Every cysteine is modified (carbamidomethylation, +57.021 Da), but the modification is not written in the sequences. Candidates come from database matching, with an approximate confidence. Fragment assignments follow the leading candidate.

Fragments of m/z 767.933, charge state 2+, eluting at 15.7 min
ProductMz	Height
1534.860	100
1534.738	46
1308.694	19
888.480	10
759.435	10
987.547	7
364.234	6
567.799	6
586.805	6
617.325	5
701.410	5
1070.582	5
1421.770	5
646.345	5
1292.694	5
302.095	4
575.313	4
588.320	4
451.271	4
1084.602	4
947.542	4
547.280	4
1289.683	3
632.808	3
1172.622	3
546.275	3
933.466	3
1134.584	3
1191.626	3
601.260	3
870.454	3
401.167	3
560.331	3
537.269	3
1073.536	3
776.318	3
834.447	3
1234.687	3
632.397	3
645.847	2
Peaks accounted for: 632.40 [y6], 834.45 [y8], 947.54 [y9], 1084.60 [y10], 1308.69 [y12], 1421.77 [y13], 364.23 [b3], 451.27 [b4], 588.32 [b5], 701.41 [b6], 546.28 [b10 2+], 1289.68 [b12], 645.85 [y12-H2O 2+], 646.35 [y12-NH3 2+], 1073.54 [b10-H2O], 537.27 [b10-H2O 2+], 1172.62 [b11-H2O], 586.81 [b11-H2O 2+], 560.33 [a5], 1534.86 [parent]
Call: LLHSHISDTSVVVK, 99%
Modified residues: none
Elemental formula: C68H115N19O21
Explained intensity: 58%
Bond coverage: 9 of 13
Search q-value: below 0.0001
Protein match: Keratin, type II cuticular 87 (Krt87, Q6IMF0)
Species: Mus musculus
Residues whose order the peaks leave open: S7-D8, T9-S10, V13-K14

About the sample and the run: Source species: Mus musculus. Experimental condition: material: bone marrow myeloma cells; treatment: immunoprecipitation with anti-YBX1 antibody; extract: YBX1 immunoprecipitate, in-gel trypsin digest. The peptides result from digestion with trypsin. The mass spectrometer used was Q Exactive HF, with CID as the fragmentation method.